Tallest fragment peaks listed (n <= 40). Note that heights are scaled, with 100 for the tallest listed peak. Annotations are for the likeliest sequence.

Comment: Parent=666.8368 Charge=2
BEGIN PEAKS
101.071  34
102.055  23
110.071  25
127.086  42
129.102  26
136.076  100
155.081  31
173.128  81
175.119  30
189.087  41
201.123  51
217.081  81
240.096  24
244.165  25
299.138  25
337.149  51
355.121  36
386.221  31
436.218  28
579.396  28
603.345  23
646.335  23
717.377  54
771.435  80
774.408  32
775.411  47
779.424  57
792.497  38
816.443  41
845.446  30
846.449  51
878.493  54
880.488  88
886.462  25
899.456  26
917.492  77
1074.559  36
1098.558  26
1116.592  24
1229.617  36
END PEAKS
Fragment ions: y6 at 646.335, y7 at 717.377, y8 at 816.443, y9 at 917.492, y11 at 1116.592, b2 at 217.081, y1-H2O at 129.102, a2 at 189.087, Q immonium at 101.071, E immonium at 102.055
Top candidate: SEAQTVADVLDGK - 90%
Modifications: none
Formula: C55H93N15O23
Error: +1.6 ppm
Backbone bonds with an ion: 5 of 12
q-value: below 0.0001
Stretches of unproven order: S1-E2, A3-Q4, D8-K13
Probable second peptide in the scan: RIPIVADDYADPAAGTGAVK, 3+, precursor 667.35. Ions: b5 at 579.396, y7 at 603.345, y9 at 771.435, b8 at 880.488, y10 at 886.462, b11 at 1229.617

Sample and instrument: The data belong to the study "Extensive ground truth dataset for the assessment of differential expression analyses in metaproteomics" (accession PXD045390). Digestion of the proteins employed trypsin. The mass spectrometer used was Orbitrap Exploris 480, with HCD as the fragmentation method.